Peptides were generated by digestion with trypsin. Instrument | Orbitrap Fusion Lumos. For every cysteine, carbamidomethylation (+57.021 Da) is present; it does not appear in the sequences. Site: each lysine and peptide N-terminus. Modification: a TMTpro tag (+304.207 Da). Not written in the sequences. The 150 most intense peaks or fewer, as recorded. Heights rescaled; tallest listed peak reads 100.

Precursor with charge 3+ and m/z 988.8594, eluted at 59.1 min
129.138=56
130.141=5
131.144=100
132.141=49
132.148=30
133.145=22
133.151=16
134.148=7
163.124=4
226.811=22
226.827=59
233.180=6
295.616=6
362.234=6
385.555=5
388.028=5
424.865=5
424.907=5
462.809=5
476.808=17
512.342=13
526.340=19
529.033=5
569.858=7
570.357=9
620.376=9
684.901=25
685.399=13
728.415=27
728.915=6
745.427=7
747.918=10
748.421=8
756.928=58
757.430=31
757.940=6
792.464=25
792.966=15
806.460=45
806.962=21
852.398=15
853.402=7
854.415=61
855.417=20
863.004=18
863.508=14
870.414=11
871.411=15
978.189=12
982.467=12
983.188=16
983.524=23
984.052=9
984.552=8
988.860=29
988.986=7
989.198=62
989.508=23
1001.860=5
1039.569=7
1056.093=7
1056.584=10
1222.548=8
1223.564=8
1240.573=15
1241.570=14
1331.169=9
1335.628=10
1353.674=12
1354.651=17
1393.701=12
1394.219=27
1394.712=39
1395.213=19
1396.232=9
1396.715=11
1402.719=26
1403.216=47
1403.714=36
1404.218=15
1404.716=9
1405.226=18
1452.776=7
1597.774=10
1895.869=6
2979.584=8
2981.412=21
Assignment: GKGTVSTESGVLNQQP[Oxidation]YGFNTR (prob. 40%)
Labelled peaks:
870.414  y7+
1240.573  y10+
1353.674  y11+
362.234  b1+
476.808  b4++
526.340  b5++
569.858  b6++
620.376  b7++
684.901  b8++
728.415  b9++
756.928  b10++
806.460  b11++
863.004  b12++
984.052  b14++
852.398  y7-H2O+
1222.548  y10-H2O+
1223.564  y10-NH3+
1335.628  y11-H2O+
854.415  y15-H2O++
1895.869  y17-H2O+
747.918  b10-H2O++
1039.569  b15-NH3++
983.188  prec-NH3+++
988.860  prec+++
129.138  tag reporter
130.141  tag reporter
131.144  tag reporter
132.141  tag reporter
132.148  tag reporter
133.145  tag reporter
133.151  tag reporter
134.148  tag reporter
570.357  b6++ M+1
685.399  b8++ M+1
728.915  b9++ M+1
748.421  b10-H2O++ M+1
757.430  b10++ M+1
806.962  b11++ M+1
853.402  y7-H2O+ M+1
863.508  b12++ M+1
983.524  prec-NH3+++ M+1
984.552  b14++ M+1
989.198  prec+++ M+1
1241.570  y10+ M+1